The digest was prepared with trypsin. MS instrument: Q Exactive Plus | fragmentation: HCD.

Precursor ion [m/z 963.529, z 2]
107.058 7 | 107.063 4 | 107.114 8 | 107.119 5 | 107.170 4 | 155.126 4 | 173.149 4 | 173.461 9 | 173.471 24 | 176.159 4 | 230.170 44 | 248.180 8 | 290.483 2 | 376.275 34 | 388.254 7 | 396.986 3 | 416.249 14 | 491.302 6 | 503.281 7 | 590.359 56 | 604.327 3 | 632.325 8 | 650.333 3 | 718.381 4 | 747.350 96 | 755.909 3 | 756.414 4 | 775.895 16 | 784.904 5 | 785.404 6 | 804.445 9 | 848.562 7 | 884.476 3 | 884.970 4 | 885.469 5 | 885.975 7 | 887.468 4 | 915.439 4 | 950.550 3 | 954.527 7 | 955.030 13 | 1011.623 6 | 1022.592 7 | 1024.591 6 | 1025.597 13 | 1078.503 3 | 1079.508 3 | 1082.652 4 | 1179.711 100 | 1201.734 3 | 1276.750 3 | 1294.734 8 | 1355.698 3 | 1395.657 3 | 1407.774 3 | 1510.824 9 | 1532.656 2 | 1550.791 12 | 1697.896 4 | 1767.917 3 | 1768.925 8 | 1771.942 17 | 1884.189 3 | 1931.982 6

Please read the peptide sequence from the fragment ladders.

Charge 2+ and m/z 963.529 put the neutral mass of the precursor at 1925.043 Da.

y ladder, read from the C-terminal end, beginning with water plus a proton (19.018):
y1 376.275: +357.257 = K(+229.16)
y2 491.302: +115.027 = D
y3 848.562: +357.260 = K(+229.16)
y4 1011.623: +163.061 = Y
y5 1082.652: +71.029 = A
y6 1179.711: +97.059 = P
y7 1294.734: +115.023 = D
y9 1510.824: +216.090 = a gap that may be D + T, or E + S (this step gives no order)
Interval from the last y ion to the full peptide (MH+): 415.23 = W with the terminal +229.16

With a proton (1.007) as the starting point, the b ladder from the N-terminus reads:
b1 416.249: +415.242 = W with the terminal +229.16
b2 503.281: +87.032 = S
b3 632.325: +129.044 = E
b4 747.350: +115.025 = D
b6 915.439: +168.089 = a gap that may be A + P (this step gives no order)
b7 1078.503: +163.064 = Y
b9 1550.791: +472.288 = a gap that may be D + K(+229.16) (this step gives no order)
Last b ion to MH+ minus water: 357.25 = K(+229.16)

The peptide that matches is [+229.1629]-WSEDPAYK[+229.1629]DK[+229.1629], with a calculated mass of 1925.050 Da.

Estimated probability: 99%
Fragment annotation: 230.170 whole tag; 376.275 y1+; 388.254 a1+; 416.249 b1+; 491.302 y2+; 503.281 b2+; 590.359 y6++; 604.327 a3+; 632.325 b3+; 718.381 b8++; 747.350 b4+; 755.909 y9++; 756.414 y9++ isotope; 775.895 b9++; 804.445 int. PAYK[+229.1629]D; 848.562 y3+; 915.439 b6+; 954.527 precursor-H2O++; 955.030 precursor-H2O++ isotope; 1011.623 y4+; 1078.503 b7+; 1079.508 b7+ isotope; 1082.652 y5+; 1179.711 y6+; 1294.734 y7+; 1510.824 y9+; 1550.791 b9+